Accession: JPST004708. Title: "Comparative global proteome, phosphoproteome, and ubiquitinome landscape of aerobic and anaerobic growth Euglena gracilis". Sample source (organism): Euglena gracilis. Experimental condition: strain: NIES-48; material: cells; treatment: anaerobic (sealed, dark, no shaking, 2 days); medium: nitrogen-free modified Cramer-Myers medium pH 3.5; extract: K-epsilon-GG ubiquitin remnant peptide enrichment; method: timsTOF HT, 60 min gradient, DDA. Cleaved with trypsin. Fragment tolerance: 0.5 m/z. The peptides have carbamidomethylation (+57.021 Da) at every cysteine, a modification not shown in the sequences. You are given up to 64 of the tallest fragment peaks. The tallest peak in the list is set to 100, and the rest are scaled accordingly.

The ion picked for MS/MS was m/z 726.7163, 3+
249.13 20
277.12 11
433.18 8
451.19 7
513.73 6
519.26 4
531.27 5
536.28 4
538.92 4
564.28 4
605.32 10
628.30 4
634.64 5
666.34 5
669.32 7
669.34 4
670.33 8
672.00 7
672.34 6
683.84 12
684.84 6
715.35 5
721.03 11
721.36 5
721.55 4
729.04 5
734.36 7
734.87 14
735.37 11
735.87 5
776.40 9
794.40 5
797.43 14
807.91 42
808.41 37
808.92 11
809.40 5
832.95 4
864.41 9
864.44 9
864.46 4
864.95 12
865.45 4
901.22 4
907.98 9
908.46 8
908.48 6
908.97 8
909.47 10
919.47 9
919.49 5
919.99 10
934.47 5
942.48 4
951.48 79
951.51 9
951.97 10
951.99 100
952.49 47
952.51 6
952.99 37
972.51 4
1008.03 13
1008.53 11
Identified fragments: 669.32 y5 | 797.43 y6 +K | 683.84 y11^2+ | 734.87 y12^2+ +T | 807.91 y13^2+ +F | 864.95 y14^2+ +I | 907.98 y15^2+ +S | 951.99 y16^2+ +S | 1008.03 y17^2+ +L | 277.12 b2 +YL | 451.19 b4 +SS | 564.28 b5 +I | 433.18 b4-H2O | 794.40 b7-H2O | 919.99 b16-H2O^2+ | 249.13 a2 | 721.03 precursor-H2O^3+
Top candidate: YLSSIFTLQVNDKPHLM[Oxidation]R
Confidence: 99%
Calculated monoisotopic mass: 2177.1303 Da
Precursor error: -1.5 ppm
Share of listed intensity explained: 39%
Measured neutral mass: 2177.127 Da